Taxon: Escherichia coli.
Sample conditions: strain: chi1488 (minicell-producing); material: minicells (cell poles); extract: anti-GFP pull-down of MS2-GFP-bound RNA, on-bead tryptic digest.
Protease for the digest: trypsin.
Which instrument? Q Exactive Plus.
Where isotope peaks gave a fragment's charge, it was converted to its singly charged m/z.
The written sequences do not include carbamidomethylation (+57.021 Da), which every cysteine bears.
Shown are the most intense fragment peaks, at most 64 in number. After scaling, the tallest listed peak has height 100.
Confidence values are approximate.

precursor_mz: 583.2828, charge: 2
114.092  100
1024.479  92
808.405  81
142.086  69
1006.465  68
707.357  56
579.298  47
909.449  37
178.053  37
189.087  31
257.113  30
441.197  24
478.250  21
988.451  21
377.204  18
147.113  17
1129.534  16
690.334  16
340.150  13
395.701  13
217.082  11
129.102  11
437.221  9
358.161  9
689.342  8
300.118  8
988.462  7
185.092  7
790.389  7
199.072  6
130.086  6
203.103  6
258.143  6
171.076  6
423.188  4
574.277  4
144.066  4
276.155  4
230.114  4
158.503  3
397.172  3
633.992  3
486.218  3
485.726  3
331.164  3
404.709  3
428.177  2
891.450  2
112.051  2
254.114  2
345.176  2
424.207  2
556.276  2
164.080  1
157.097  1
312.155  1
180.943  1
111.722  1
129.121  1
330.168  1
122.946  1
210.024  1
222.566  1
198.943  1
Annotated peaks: 147.113 -> y1 | 276.155 -> y2 | 377.204 -> y3 | 478.250 -> y4 | 579.298 -> y5 | 707.357 -> y6 | 808.405 -> y7 | 404.709 -> y7^2 | 909.449 -> y8 | 1024.479 -> y9 | 142.086 -> b1 | 257.113 -> b2 | 358.161 -> b3 | 129.102 -> y1-18 | 130.086 -> y1-17 | 258.143 -> y2-18 | 689.342 -> y6-18 | 690.334 -> y6-17 | 345.176 -> y6-18^2 | 790.389 -> y7-18 | 395.701 -> y7-18^2 | 891.450 -> y8-18 | 1006.465 -> y9-18 | 340.150 -> b3-18 | 441.197 -> b4-18 | 114.092 -> a1 | 330.168 -> a3 | 574.277 -> precursor-18^2 | 185.092 -> int. TT-18 | 189.087 -> int. DT-28 | 199.072 -> int. DT-18 | 203.103 -> int. TT | 217.082 -> int. DT | 230.114 -> int. TQ
Leading candidate: [+42.0106]-VDTTQTTTEK
Chance of being right: 0.99
Alternative assignments: none
Elemental formula: C47H80N12O22
Calculated monoisotopic mass: 1164.5510 Da
Precursor error: +0.0 ppm
Protein match: PTS system mannose-specific EIID component (manZ, P69807)
Residues: 2-11
Species: Escherichia coli
Measured neutral mass: 1164.551 Da
Residues whose order the peaks leave open: none